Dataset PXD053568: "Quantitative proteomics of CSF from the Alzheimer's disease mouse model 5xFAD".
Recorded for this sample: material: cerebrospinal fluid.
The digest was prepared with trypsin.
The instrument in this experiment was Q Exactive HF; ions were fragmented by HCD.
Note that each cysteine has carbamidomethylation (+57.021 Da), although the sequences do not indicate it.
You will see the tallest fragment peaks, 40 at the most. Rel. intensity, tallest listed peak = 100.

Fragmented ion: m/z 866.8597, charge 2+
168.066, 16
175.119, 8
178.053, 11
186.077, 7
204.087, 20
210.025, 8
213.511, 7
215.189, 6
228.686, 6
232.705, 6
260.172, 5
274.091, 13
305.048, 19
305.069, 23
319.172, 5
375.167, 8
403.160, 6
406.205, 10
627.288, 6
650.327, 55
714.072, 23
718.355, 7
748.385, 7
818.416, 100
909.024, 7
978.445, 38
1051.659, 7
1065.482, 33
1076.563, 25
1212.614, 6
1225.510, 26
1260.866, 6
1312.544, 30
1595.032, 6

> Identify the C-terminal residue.
R = arginine.

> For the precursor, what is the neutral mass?
By the relation M = (m/z − 1.00728) × 2, M is 1731.705 Da.

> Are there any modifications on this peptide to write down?
None to report.

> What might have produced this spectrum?
1. GDTFSCSCPAPFSGSR | 99%

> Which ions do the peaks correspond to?
y1 +R: 175.119
y3 +GS: 319.172
y4 +S: 406.205
y6 +PF: 650.327
y8 +PA: 818.416
y9 +C: 978.445
y10 +S: 1065.482
y11 +C: 1225.510
y12 +S: 1312.544
b4-H2O: 403.160